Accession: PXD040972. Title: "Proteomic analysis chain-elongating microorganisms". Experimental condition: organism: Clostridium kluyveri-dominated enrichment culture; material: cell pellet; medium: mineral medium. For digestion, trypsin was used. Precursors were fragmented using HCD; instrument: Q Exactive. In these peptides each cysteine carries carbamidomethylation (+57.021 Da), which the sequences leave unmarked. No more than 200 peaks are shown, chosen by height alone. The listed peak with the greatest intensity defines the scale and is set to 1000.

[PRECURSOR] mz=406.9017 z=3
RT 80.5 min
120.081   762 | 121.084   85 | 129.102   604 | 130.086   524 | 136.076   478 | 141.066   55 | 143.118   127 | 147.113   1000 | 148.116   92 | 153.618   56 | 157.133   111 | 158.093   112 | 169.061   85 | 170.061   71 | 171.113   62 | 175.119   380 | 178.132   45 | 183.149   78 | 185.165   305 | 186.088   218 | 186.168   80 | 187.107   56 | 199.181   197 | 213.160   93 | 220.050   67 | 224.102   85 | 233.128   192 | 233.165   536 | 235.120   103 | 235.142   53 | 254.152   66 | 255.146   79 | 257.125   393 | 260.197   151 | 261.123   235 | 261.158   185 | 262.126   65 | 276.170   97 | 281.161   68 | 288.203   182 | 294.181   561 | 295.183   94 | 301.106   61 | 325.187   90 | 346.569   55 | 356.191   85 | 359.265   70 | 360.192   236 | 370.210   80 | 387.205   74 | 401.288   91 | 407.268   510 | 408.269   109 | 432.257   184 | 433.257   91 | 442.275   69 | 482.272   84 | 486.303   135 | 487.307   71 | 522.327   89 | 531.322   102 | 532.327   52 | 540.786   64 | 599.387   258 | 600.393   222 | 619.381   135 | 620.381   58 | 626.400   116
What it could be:
* ANAIVMPYVIK, probability 99%
Mods: none
Formula: C57H95N13O14S
Share of listed intensity explained: 36%
Cleavages seen: 8 of 10
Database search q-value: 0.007
Neutral mass: 1217.683 Da
Order not shown by the fragments: A1-N2, V5-M6
Labelled peaks: y(1)-H2O (129.10) | y(1)-NH3 (130.09) | imm(Y) (136.08) | y(1) (147.11) | y(1) M+1 (148.12) | a(2) (158.09) | b(2)-NH3 (169.06) | b(2) (186.09) | b(3) (257.13) | y(2) (260.20) | y(3) (359.27) | int. PYV (360.19) | b(4) (370.21) | y(4) (522.33) | y(5) (619.38) | y(5) M+1 (620.38)